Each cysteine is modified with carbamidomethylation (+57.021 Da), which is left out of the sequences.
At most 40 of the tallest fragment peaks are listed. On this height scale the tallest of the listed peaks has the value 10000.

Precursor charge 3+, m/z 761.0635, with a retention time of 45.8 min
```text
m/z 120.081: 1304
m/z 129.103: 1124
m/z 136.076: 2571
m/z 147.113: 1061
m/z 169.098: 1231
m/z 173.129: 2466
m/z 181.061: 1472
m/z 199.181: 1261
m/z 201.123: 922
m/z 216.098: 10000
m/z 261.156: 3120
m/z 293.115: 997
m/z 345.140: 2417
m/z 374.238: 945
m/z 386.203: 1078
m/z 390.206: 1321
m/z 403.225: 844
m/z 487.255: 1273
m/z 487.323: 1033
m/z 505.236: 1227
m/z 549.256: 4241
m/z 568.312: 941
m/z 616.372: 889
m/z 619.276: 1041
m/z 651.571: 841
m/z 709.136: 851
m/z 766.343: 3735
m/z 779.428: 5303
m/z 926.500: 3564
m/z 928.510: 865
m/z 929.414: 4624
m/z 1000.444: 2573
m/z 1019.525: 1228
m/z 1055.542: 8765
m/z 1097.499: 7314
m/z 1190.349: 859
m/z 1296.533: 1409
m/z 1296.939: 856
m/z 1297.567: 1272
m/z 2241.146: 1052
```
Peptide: LGKTVTN[+0.9840]AVVTVPAYFNDSQR - more likely than not, 80% / LGKTVTNAVVTVPAYFNDSQR as its M+1 isotope - less likely, 5%
Source protein: Heat shock cognate 71 kDa protein (HSPA8, P11142)
Neutral mass: 2280.169 Da
Fragment annotation under the best match: {"y9": 1097.499, "y7": 929.414, "y9^2+": 549.256, "y6": 766.343, "y8": 1000.444, "immonium Y": 136.076, "y3": 390.206, "immonium F": 120.081, "y4": 505.236, "y5": 619.276}

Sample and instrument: This one is from Homo sapiens. Spectra were acquired by HCD fragmentation.